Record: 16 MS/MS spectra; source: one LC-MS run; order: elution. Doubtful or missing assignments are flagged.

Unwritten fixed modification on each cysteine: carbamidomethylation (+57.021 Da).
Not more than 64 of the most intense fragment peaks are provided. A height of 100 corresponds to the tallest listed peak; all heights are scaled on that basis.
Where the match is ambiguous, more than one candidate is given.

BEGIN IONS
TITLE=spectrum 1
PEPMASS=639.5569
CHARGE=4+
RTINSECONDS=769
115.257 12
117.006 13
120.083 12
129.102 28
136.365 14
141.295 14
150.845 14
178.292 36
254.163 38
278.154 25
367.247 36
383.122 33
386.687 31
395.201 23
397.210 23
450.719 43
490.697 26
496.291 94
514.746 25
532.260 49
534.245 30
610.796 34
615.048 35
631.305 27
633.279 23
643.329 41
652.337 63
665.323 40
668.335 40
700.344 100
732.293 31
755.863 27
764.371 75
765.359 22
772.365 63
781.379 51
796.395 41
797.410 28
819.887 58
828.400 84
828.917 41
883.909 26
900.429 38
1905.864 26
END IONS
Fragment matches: 652.337 y5, 700.344 y11++, 764.371 y12++, 828.400 y13++, 254.163 b2, 367.247 b3, 496.291 b4, 643.329 b5, 772.365 b6, 386.687 b6++, 900.429 b7, 450.719 b7++, 514.746 b8++, 129.102 y1-H2O, 755.863 y12-NH3++, 819.887 y13-NH3++, 883.909 y14-NH3++
Putative IDs:
1. RPLEM(+15.99)EQQQAYRPEMKTEM(+15.99)K	55%
2. RPLEM(+15.99)EQQQAYRPEM(+15.99)KTEMK	35%
The site of the modification is ambiguous.

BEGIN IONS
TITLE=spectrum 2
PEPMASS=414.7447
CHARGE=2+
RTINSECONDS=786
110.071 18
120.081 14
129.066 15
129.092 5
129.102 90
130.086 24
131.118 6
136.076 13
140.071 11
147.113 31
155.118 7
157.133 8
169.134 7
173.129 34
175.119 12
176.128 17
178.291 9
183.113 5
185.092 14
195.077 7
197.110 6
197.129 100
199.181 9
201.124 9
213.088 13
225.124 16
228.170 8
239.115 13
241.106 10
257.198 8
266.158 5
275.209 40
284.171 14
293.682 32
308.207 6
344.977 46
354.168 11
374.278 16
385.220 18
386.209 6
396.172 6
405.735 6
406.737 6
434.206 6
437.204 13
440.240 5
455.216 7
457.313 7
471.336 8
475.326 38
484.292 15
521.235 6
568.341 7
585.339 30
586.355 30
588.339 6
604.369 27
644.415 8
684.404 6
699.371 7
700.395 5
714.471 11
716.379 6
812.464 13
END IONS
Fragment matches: 147.113 y1, 275.209 y2, 374.278 y3, 475.326 y4, 604.369 y5, 225.124 b2, 354.168 b3, 455.216 b4, 129.102 y1-H2O, 130.086 y1-NH3, 257.198 y2-H2O, 457.313 y4-H2O, 586.355 y5-H2O, 293.682 y5-H2O++, 437.204 b4-H2O, 197.129 a2
Putative IDs:
1. (-17.03)-QIETVKK	85%

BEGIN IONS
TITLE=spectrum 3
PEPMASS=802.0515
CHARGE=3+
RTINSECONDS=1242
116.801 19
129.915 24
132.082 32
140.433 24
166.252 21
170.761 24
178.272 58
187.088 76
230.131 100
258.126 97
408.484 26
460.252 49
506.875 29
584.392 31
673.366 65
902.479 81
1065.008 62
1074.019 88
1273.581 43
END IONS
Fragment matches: no assignments
Putative IDs: none found

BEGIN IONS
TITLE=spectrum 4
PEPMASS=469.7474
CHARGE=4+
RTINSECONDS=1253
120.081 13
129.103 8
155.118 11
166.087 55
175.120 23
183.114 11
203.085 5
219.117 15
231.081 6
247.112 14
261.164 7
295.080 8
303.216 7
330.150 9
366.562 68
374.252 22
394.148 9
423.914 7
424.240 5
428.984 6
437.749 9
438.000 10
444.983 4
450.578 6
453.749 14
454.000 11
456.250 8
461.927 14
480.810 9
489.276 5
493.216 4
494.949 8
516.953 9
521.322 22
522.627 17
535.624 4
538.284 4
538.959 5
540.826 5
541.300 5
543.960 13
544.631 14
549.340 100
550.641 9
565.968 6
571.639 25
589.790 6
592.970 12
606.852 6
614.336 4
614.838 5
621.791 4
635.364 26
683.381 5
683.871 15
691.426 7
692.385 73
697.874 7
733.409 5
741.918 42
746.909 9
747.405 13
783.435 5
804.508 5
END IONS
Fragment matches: 175.120 y1, 303.216 y2, 374.252 y3, 521.322 y4, 261.164 y4++, 691.426 y6, 804.508 y7, 480.810 y8++, 549.340 y9++, 366.562 y9+++, 606.852 y10++, 635.364 y11++, 423.914 y11+++, 692.385 y12++, 461.927 y12+++, 741.918 y13++, 494.949 y13+++, 543.960 y14+++, 592.970 y15+++, 444.983 y15++++, 247.112 b2, 394.148 b3, 493.216 b4, 621.791 b11++, 540.826 y9-NH3++, 683.381 y12-H2O++, 683.871 y12-NH3++, 733.409 y13-NH3++, 183.114 b2-CH4SO, 330.150 b3-CH4SO, 219.117 a2, 453.749 precursor-CH4SO++++, 295.080 internal M(+15.99)M(+15.99), 120.081 immonium F, 454.000 precursor-CH4SO++++ isotope
Putative IDs:
1. VM(+15.99)M(+15.99)VNGDHRIGIFAKR	99%

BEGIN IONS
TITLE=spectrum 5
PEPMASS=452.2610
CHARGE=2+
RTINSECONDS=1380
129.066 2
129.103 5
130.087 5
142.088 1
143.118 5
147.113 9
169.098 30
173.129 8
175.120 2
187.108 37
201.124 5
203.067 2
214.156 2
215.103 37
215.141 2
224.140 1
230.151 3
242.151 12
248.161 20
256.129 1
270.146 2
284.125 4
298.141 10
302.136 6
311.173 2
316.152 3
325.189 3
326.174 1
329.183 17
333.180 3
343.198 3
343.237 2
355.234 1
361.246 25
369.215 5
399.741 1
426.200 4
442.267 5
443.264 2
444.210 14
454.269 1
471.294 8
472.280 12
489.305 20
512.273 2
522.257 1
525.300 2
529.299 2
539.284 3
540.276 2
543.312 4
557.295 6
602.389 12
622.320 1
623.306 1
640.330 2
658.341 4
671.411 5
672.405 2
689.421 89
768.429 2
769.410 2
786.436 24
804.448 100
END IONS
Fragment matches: 147.113 y1, 489.305 y4, 602.389 y5, 689.421 y6, 215.103 b2, 302.136 b3, 129.103 y1-H2O, 130.087 y1-NH3, 471.294 y4-H2O, 472.280 y4-NH3, 671.411 y6-H2O, 284.125 b3-H2O, 187.108 a2, 173.129 internal SL-CO, 201.124 internal SL, 215.141 internal LT, 325.189 internal LTQ-H2O, 343.198 internal LTQ
Putative IDs:
1. DVSLLTQK	50%
2. VDSLLTQK	5%
The order of two neighbouring residues is in doubt.

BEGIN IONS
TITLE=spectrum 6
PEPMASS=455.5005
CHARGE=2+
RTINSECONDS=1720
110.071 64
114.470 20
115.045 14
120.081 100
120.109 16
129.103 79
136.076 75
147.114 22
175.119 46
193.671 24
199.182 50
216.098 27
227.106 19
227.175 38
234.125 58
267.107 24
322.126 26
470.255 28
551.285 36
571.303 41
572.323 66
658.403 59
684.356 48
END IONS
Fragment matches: no assignments
Putative IDs: unidentified

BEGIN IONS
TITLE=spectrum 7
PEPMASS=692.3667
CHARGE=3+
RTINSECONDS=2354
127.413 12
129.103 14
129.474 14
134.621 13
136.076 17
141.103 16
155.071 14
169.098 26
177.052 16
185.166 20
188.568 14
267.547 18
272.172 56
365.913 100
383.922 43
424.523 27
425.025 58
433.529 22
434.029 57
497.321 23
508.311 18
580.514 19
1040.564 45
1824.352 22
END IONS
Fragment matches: no assignments
Putative IDs: no reliable match

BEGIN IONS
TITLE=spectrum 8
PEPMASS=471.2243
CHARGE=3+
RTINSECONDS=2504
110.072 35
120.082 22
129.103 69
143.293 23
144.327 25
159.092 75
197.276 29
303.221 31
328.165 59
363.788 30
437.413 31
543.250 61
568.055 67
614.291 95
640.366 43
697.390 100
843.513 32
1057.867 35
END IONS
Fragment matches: no assignments
Putative IDs: no confident match

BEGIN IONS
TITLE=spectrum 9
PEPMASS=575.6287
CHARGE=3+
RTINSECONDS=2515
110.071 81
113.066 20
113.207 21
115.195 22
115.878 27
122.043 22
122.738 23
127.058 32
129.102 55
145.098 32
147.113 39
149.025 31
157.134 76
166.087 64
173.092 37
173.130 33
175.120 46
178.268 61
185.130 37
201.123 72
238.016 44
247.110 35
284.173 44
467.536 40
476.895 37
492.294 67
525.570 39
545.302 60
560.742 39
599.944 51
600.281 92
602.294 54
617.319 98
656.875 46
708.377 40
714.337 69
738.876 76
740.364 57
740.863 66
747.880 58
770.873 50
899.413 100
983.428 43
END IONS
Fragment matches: 175.120 y1, 492.294 y4, 602.294 y11++, 714.337 y13++, 770.873 y14++, 185.130 b2, 983.428 b10, 157.134 a2, 110.071 immonium H
Putative IDs:
1. ALLSHDSGSDHLAFVR	80%

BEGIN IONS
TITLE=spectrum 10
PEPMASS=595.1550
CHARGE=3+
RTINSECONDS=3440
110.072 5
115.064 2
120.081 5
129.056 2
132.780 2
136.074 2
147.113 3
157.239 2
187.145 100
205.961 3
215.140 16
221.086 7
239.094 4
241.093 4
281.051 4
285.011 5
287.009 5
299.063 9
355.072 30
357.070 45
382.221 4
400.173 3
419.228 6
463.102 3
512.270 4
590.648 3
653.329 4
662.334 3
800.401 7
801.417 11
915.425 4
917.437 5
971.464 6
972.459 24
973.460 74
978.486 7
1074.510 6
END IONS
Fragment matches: no assignments
Putative IDs: no peptide assigned

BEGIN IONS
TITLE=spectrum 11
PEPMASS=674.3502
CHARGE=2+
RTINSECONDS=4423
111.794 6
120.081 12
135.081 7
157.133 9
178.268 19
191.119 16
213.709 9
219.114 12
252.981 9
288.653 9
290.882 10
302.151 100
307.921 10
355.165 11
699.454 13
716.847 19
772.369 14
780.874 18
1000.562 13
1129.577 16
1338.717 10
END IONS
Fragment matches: 699.454 y6, 1000.562 y9, 1129.577 y10, 219.114 b2, 191.119 a2, 120.081 immonium F
Putative IDs:
1. AFEDDAIQLVAR	70%

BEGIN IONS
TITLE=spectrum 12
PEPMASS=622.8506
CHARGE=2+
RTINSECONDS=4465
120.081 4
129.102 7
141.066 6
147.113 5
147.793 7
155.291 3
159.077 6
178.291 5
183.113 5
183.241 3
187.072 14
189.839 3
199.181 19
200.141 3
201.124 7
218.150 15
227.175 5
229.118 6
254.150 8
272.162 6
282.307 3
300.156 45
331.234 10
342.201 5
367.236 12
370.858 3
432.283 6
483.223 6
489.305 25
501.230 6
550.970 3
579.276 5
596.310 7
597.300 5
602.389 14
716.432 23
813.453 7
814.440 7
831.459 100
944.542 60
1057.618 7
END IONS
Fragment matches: no assignments
Putative IDs: unassigned

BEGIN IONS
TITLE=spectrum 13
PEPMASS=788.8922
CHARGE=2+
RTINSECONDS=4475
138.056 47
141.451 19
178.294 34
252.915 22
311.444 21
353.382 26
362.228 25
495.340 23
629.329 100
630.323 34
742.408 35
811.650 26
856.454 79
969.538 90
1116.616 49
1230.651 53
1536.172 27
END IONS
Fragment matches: 629.329 y5, 742.408 y6, 856.454 y7, 969.538 y8, 1116.616 y9, 1230.651 y10
Putative IDs:
1. AM(+15.99)QNFLNLPEVER	99%

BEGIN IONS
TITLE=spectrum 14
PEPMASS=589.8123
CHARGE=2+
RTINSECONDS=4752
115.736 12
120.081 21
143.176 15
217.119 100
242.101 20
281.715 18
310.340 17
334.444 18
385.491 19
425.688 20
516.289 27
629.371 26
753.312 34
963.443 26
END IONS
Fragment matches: 516.289 y4, 629.371 y5, 120.081 immonium F
Putative IDs:
1. SSFDLLNLNR	60%

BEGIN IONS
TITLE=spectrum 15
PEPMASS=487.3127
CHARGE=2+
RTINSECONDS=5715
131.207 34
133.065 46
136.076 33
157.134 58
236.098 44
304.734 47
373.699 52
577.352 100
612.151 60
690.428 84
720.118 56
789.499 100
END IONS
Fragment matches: 577.352 y5, 690.428 y6, 789.499 y7, 157.134 a2
Putative IDs:
1. AIVLAAIFR	85%

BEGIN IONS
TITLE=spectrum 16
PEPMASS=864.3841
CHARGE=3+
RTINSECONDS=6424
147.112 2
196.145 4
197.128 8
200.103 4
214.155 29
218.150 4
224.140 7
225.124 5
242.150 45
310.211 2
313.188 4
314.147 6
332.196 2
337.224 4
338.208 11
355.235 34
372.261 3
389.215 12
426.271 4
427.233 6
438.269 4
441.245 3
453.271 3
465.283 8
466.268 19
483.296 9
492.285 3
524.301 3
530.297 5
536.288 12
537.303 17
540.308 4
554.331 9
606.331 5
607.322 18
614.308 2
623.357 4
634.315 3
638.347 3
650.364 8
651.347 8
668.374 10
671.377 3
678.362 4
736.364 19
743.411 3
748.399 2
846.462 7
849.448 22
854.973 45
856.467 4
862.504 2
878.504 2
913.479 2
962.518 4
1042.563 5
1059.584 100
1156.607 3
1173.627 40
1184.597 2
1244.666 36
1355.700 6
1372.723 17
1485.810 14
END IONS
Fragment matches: no assignments
Putative IDs: unidentified

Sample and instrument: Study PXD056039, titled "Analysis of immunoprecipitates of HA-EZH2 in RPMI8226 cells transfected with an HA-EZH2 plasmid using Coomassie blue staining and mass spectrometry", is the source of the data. The sample material stems from Homo sapiens. Anti-HA immunoprecipitation from HA-EZH2-transfected RPMI8226 cells; SDS-PAGE, Coomassie-stained bands excised, reduced/alkylated, trypsin digested; nano-LC-MS/MS on LTQ Orbitrap with 1100 HPLC. Conditions of this sample: strain: RPMI8226; material: myeloma cell line immunoprecipitate; genotype: transfected with HA-EZH2 plasmid; treatment: anti-HA immunoprecipitation (bait HA-EZH2); extract: anti-HA immunoprecipitate, SDS-PAGE gel band, trypsin digest. Peptides were produced with trypsin as the protease. MS2 spectra: HCD, acquired on LTQ Orbitrap.